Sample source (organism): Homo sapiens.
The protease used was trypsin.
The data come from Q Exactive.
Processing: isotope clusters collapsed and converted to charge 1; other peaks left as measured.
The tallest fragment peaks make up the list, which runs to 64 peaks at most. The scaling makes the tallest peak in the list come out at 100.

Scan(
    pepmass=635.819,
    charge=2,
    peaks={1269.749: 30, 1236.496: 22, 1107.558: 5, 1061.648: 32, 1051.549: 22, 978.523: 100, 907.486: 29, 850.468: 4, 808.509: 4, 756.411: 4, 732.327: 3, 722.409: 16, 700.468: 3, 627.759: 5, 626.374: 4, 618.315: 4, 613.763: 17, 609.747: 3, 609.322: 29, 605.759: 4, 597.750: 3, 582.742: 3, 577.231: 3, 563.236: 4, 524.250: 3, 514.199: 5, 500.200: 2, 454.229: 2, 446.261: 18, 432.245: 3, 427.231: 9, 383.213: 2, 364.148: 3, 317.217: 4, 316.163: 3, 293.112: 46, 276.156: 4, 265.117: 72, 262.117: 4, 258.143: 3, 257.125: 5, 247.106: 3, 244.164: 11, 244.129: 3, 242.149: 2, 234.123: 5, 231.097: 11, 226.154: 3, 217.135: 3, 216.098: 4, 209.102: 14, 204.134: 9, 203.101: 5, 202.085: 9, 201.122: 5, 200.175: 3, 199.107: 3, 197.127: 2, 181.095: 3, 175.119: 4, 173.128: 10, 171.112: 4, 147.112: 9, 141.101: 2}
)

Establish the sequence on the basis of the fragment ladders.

Since the precursor at m/z 635.819 has charge 2+, its neutral mass is 1269.623 Da.

Series: y; read from: C-terminus; start: water plus a proton (19.018):
y1 147.112: +128.094 = K
y2 276.156: +129.044 = E
y4 446.261: +170.105 = a gap that could be A + V, or G + L/I
y5 609.322: +163.061 = Y
y6 722.409: +113.087 = L/I
y7 850.468: +128.059 = Q
y8 907.486: +57.018 = G
y9 978.523: +71.037 = A
y10 1107.558: +129.035 = E
Last y ion to MH+: 163.07 = Y

b ladder (N-terminus first), start = proton (1.007):
b2 293.112: +292.105 = a gap that could be E + Y
b3 364.148: +71.036 = A

Combined: YEAGQLY<170.105>EK. These steps give only the mass of each gap. Read L as L or I.

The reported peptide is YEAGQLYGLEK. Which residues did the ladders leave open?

170.105 = GL (calculated 170.106)
Whole peptide: calculated 1269.624 Da, measured 1269.623.

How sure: confident
Explained peaks:
147.112 → y1
276.156 → y2
446.261 → y4
609.322 → y5
722.409 → y6
850.468 → y7
907.486 → y8
978.523 → y9
1107.558 → y10
293.112 → b2
364.148 → b3
258.143 → y2-H2O
265.117 → a2
171.112 → int. GL
242.149 → int. QL
257.125 → int. AGQ